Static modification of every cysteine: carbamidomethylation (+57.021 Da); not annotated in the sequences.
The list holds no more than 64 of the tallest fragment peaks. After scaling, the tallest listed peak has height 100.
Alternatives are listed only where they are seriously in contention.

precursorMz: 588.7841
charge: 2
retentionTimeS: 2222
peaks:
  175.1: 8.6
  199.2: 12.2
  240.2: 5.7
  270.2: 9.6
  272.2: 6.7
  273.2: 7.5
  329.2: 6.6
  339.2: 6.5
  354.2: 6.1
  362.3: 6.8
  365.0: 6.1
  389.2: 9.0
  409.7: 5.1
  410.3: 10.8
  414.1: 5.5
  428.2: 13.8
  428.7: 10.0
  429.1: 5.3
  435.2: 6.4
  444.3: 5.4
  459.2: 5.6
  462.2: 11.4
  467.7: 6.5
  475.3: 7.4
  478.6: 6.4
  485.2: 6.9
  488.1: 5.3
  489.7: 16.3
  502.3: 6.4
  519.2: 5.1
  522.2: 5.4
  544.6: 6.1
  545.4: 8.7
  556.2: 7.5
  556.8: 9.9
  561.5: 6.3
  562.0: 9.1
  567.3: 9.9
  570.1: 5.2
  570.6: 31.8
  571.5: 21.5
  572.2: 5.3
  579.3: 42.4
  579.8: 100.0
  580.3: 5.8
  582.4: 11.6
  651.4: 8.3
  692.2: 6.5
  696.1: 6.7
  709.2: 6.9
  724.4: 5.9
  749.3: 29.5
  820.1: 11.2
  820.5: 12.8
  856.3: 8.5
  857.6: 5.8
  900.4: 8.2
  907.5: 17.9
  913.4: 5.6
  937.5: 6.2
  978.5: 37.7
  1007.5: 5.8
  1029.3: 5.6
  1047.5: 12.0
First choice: VVASAGDDGMVR
Certainty: 0.99
Next best: none in contention
Molecular formula: C47H81N15O18S
Precursor error: -5.8 ppm
Backbone bonds with an ion: 7 of 11
Source protein: Probable cytosolic iron-sulfur protein assembly protein CIAO1 homolog (AB1Y20_010434, A0AB34IQS2)
Protein positions: 322-333
Species: Prymnesium parvum
Neutral mass: 1175.554 Da
Residues the ladder does not order: G9-V11
Fragment annotation: 175.1 = y1 | 199.2 = b2 | 270.2 = b3 | 329.2 = a4 | 339.2 = b4-H2O | 410.3 = b5-H2O | 428.2 = b5 | 444.3 = y4-H2O | 462.2 = y4 | 485.2 = b6 | 489.7 = y10^2+ | 579.8 = p-H2O^2+ | 582.4 = b7-H2O | 692.2 = y6 | 749.3 = y7 | 820.5 = y8 | 907.5 = y9 | 978.5 = y10

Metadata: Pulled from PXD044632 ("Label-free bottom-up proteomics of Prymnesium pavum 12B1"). Sample from Prymnesium parvum. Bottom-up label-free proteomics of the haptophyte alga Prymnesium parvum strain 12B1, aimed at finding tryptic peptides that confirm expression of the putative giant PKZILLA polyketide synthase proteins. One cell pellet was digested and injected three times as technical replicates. Experimental condition: strain: 12B1; material: lyophilized cell pellet; extract: tryptic peptides (urea/SDS lysate). Enzymatic digestion was performed using trypsin. Peptides were fragmented with CID and the spectra were recorded on Orbitrap Fusion. Fragment m/z values are accurate only to about 0.5.